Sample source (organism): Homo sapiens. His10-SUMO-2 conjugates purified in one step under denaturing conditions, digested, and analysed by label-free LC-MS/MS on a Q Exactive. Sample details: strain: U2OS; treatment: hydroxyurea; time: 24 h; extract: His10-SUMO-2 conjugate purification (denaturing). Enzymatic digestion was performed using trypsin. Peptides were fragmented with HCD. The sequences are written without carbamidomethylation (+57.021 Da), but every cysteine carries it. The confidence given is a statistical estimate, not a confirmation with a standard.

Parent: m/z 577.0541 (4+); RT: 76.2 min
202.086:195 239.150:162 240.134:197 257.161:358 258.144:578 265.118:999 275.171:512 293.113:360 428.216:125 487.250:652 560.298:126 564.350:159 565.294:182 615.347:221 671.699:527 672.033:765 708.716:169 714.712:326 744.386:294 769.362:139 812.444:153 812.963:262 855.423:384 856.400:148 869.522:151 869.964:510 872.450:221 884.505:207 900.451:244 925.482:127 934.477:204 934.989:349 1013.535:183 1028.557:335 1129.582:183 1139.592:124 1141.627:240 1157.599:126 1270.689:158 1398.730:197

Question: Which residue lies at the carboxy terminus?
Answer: K, that is, lysine.

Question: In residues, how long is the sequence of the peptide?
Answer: The peptide is 19 residues long.

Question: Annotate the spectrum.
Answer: 257.16: y2-H2O, 258.14: y2-NH3, 265.12: a2, 275.17: y2, 293.11: b2, 428.22: y7-NH3 2+, 487.25: y4, 565.29: y10 2+, 615.35: y5, 671.70: y17 3+, 672.03: y17 3+ iso1, 714.71: y18 3+, 744.39: y6, 812.96: y14 2+, 855.42: y7-NH3, 869.52: y15 2+, 872.45: y7, 1129.58: y10

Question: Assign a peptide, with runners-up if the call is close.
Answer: YEDCLIRLLSGLQEKPDQK
Est. probability: 99%

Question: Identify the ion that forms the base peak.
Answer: The annotation at m/z 265.118 is a2, which stands for the first 2 residues (YE), charge 1+, minus CO.

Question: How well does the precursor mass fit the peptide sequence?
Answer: Error in ppm: +3.9 (calculated m/z 577.0519).